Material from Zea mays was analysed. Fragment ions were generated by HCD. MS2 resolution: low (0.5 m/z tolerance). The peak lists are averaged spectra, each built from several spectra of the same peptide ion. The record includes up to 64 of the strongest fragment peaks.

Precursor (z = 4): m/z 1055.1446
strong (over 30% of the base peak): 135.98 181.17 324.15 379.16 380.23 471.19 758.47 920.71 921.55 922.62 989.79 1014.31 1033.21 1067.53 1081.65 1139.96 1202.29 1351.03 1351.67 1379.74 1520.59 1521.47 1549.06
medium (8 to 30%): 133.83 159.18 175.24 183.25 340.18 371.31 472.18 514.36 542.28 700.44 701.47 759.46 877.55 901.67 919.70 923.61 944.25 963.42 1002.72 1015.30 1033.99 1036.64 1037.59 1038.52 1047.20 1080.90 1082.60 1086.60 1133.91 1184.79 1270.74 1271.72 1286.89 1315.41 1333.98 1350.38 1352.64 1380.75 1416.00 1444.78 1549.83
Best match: YC(cam)FAW(ox)GC(cam)C(cam)PLEGATC(cam)C(cam)DDHYSC(cam)C(cam)PHDYPIC(cam)N(deam)VR [very strong]
PTMs: carbamidomethylation on C2, oxidation on W5, carbamidomethylation on C7, carbamidomethylation on C8, carbamidomethylation on C15, carbamidomethylation on C16, carbamidomethylation on C22, carbamidomethylation on C23, carbamidomethylation on C30 and deamidation on N31 | Theoretical neutral mass: 4216.5494 Da | Bonds covered: 15 of 32
Interpreted peaks: 135.98 [immonium Y], 175.24 [y1], 324.15 [b2], 371.31 [y3-H2O], 380.23 [y6++], 471.19 [b3], 514.36 [a4], 542.28 [b4], 877.55 [y20+++], 921.55 [y14++], 963.42 [y23+++], 1033.21 [y25+++], 1037.59 [y8], 1086.60 [y26+++], 1139.96 [y27+++], 1270.74 [b20++], 1315.41 [y20++], 1351.03 [y21++], 1379.74 [y22++], 1549.06 [y25++]